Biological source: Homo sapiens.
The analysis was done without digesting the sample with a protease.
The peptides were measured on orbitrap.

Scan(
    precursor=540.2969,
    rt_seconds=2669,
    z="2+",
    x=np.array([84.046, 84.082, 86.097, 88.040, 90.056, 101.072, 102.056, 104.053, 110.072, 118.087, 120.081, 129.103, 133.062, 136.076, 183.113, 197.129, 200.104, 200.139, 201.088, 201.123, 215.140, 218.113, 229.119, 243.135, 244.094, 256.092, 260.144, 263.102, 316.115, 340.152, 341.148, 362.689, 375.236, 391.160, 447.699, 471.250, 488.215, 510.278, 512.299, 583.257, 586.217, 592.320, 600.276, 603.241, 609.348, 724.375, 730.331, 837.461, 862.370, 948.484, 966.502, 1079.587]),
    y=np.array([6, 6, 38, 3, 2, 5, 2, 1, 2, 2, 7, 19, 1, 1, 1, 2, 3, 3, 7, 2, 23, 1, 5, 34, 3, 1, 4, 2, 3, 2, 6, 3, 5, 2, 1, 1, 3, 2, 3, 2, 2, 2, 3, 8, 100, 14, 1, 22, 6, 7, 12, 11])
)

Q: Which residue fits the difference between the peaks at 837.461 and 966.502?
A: That is a gap of 129.041, so it matches glutamate (E) (residue mass 129.043).

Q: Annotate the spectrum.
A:
118.087 → y1
375.236 → y3
512.299 → y4
609.348 → y5
724.375 → y6
362.689 → y6^2+
837.461 → y7
966.502 → y8
243.135 → b2
471.250 → b4
201.123 → y2-18
592.320 → y5-17
948.484 → y8-18
215.140 → a2
1079.587 → precursor
229.119 → internal-ID
84.046 → imm. E-18
86.097 → imm. L/I
88.040 → imm. D
102.056 → imm. E
110.072 → imm. H

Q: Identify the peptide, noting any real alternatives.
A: IEIDPHRTV, 0.99